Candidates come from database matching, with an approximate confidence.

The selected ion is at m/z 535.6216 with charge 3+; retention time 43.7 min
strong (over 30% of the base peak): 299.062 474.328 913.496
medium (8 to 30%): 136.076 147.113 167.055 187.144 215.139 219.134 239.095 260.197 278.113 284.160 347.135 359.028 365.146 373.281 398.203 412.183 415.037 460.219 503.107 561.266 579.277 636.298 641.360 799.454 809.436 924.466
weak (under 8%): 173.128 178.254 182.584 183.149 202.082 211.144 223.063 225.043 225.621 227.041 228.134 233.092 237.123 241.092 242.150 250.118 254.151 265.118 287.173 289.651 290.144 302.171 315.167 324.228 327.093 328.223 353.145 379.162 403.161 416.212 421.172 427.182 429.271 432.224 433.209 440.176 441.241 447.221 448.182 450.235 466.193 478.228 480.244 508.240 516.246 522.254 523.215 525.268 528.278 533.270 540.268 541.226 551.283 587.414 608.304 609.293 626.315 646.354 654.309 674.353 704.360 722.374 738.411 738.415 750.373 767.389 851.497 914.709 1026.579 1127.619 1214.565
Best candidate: YNSLTINN(-17.03)DITLLK (65%); YNSLTIN(-17.03)NDITLLK (5%); another sequence or form (30%)
The peaks do not settle the modification site.
Measured neutral mass: 1603.843 Da
Fragment annotation, taking the likeliest candidate: y1 147.113; y2 260.197; y3 373.281; y3^2 187.144; y4 474.328; y5 587.414; y7 799.454; y8 913.496; y9 1026.579; y10 1127.619; b2 278.113; b3 365.146; b4 478.228; b5 579.277; b3-H2O 347.135; b4-H2O 460.219; b5-H2O 561.266; b6-H2O 674.353; b11-H2O 1214.565; a2 250.118; a4 450.235; a5 551.283; NS internal 202.082; LT internal 215.139; IN internal 228.134; SLT-H2O internal 284.160; SLT internal 302.171; NSL internal 315.167; NN(-17.03)D internal 327.093; LTI internal 328.223; NSLT internal 416.212; N(-17.03)DIT internal 427.182; INN(-17.03)D internal 440.176; imm Y 136.076

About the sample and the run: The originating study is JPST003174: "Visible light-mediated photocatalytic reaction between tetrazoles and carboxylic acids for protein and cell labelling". The study develops a visible light-driven photocatalytic conversion of tetrazoles into nitrile imines that react with carboxylic acids in water, used to label carboxylic acid residues in proteins. Purified model proteins (bovine serum albumin, aldolase, chymotrypsinogen, glutathione S-transferase) and a control versus probe-treated sample were analysed by mass spectrometry to identify labelled sites. The digest was prepared with trypsin. Spectra were acquired by HCD fragmentation.